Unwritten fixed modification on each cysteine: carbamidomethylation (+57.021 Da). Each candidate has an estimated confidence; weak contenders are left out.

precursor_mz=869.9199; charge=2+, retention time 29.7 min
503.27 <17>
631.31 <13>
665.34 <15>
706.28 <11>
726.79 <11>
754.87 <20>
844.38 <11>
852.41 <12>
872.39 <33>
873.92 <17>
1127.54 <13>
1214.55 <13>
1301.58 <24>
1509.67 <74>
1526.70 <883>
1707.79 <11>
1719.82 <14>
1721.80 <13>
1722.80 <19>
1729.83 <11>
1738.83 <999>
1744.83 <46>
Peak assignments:
y6 665.34
y10 1127.54
y11 +S 1214.55
y12 +S 1301.58
y14 +PQ 1526.70
y14-NH3 1509.67
First choice: LVPQSSNNSFAGTNFR [strong]
PTMs: none | Formula: C75H115N23O25 | Bonds covered: 5 of 15 | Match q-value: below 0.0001 | Source protein: TonB-dependent transporter Oar-like beta-barrel domain-containing protein (Fjoh_3920, A5FCY5) | Protein's organism: Flavobacterium johnsoniae | Observed mass: 1737.825 Da

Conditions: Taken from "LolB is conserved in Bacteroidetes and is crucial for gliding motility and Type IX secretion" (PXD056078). Sample organism: Flavobacterium johnsoniae. Enzymatic digestion was performed using trypsin. Spectra were acquired on timsTOF Pro.